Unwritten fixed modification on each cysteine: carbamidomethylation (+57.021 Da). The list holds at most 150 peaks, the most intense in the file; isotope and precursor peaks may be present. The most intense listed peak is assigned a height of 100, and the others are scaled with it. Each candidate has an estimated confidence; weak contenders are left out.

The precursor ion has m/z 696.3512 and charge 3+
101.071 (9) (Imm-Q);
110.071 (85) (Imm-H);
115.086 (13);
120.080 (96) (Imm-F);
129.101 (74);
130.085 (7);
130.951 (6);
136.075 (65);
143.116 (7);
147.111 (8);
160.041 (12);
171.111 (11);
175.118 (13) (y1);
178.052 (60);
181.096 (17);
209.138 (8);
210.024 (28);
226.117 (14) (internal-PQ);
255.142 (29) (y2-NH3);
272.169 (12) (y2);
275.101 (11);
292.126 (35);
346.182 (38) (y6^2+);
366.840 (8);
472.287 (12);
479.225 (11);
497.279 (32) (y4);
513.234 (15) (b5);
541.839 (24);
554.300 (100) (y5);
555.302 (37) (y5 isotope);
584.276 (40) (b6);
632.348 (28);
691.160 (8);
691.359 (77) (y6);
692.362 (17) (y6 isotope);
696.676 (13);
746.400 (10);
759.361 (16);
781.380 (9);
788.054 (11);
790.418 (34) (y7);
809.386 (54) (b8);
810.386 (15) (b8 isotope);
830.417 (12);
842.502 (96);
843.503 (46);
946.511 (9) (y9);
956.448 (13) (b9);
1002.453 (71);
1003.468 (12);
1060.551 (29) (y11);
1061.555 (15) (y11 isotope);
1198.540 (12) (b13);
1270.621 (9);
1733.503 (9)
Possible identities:
  [Gln->pyro-Glu]-QGSTRAPQFAGGGVVHGPQPR - firm
Molecular formula: C90H139N31O27
Theoretical neutral mass: 2086.0457 Da
Error: -6.7 ppm
From protein: Large ribosomal subunit protein uL4 (rplD, Q9L0D9)
Residues: 76-96
Order taken from the database: Q1-R5, P7-Q8, P18-Q19

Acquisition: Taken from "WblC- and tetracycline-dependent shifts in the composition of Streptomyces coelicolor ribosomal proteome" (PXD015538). organism=Streptomyces coelicolor A3(2). Experimental condition: strain: A3(2); material: 70S ribosome fraction; genotype: wblC deletion mutant; treatment: tetracycline; dose: 0.25 µg/ml; time: 2 h. Digestion: trypsin. Note that the data were acquired on Q Exactive with HCD fragmentation.